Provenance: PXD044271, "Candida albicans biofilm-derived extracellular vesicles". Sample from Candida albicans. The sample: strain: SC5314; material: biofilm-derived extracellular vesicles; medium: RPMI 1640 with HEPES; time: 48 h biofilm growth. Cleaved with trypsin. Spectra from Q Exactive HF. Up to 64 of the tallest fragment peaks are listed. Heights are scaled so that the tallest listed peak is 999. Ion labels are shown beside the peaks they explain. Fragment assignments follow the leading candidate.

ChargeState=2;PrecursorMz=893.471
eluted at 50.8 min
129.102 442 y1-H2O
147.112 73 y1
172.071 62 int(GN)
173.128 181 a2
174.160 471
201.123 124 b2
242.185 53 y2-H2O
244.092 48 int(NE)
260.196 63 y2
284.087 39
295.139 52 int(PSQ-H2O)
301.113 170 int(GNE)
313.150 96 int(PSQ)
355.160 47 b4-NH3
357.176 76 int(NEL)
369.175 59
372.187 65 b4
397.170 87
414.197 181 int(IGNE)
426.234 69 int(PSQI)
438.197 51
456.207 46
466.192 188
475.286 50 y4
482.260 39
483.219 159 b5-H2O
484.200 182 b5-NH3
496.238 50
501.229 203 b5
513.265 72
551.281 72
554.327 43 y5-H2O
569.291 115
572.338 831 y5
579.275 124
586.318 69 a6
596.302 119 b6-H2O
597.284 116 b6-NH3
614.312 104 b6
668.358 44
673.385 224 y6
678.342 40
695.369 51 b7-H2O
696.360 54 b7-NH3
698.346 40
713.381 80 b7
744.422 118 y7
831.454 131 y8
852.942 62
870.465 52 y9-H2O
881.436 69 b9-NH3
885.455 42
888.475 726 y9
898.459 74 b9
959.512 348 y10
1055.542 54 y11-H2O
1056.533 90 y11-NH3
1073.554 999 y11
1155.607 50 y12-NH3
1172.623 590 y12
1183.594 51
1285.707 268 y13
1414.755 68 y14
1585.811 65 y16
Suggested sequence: SIGNELVNAGSATPSQIK - confident, 99%
Calculated monoisotopic mass: 1784.9268 Da
Share of listed intensity explained: 82%
Backbone bonds with an ion: 14 of 17
Protein match: Cell surface mannoprotein MP65 (MP65, Q59XX2)
Organism: Candida albicans
Measured neutral mass: 1784.927 Da
Peptide ends: one end was not made by the enzyme
Residues the ladder does not order: S1-I2, G3-N4, S15-Q16